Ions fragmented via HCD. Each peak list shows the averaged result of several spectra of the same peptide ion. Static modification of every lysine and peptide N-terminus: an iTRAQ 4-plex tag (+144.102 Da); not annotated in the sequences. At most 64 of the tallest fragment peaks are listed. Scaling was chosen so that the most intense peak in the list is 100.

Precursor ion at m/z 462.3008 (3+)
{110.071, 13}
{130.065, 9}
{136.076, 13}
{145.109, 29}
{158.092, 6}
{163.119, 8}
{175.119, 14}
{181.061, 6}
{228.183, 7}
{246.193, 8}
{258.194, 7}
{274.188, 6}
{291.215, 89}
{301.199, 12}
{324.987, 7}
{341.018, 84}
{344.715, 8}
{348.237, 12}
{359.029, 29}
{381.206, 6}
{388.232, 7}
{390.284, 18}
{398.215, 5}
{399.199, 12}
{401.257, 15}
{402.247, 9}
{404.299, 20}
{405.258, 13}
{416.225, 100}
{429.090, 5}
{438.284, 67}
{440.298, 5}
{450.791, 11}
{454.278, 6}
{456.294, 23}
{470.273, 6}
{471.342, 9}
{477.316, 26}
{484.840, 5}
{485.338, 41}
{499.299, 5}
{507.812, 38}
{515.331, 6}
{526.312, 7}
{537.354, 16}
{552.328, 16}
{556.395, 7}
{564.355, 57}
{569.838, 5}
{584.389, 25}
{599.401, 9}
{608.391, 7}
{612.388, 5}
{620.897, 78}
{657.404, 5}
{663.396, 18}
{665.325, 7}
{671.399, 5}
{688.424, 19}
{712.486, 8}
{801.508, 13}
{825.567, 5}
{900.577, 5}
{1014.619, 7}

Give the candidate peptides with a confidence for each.
LINVLKPGSR [firm, 99%]

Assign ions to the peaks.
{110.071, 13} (?)
{130.065, 9} (?)
{136.076, 13} (?)
{145.109, 29} (whole tag)
{158.092, 6} (y1-NH3+)
{163.119, 8} (?)
{175.119, 14} (y1+)
{181.061, 6} (?)
{228.183, 7} (?)
{246.193, 8} (?)
{258.194, 7} (b1+)
{274.188, 6} (?)
{291.215, 89} (?)
{301.199, 12} (?)
{324.987, 7} (?)
{341.018, 84} (?)
{344.715, 8} (y5++)
{348.237, 12} (?)
{359.029, 29} (?)
{381.206, 6} (?)
{388.232, 7} (?)
{390.284, 18} (?)
{398.215, 5} (y4-H2O+)
{399.199, 12} (y4-NH3+)
{401.257, 15} (y6++)
{402.247, 9} (?)
{404.299, 20} (?)
{405.258, 13} (?)
{416.225, 100} (y4+)
{429.090, 5} (?)
{438.284, 67} (?)
{440.298, 5} (?)
{450.791, 11} (y7++)
{454.278, 6} (?)
{456.294, 23} (p-H2O+++)
{470.273, 6} (?)
{471.342, 9} (?)
{477.316, 26} (?)
{484.840, 5} (?)
{485.338, 41} (?)
{499.299, 5} (y8-NH3++)
{507.812, 38} (y8++)
{515.331, 6} (?)
{526.312, 7} (?)
{537.354, 16} (?)
{552.328, 16} (?)
{556.395, 7} (a4+)
{564.355, 57} (y9++)
{569.838, 5} (?)
{584.389, 25} (b4+)
{599.401, 9} (int. NVLK)
{608.391, 7} (?)
{612.388, 5} (?)
{620.897, 78} (?)
{657.404, 5} (?)
{663.396, 18} (?)
{665.325, 7} (?)
{671.399, 5} (y5-NH3+)
{688.424, 19} (y5+)
{712.486, 8} (?)
{801.508, 13} (y6+)
{825.567, 5} (?)
{900.577, 5} (y7+)
{1014.619, 7} (y8+)

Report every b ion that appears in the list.
b1 and b4.

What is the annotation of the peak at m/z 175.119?
The identity of the m/z 175.119 peak is y1+: the last residue (R), charge 1+.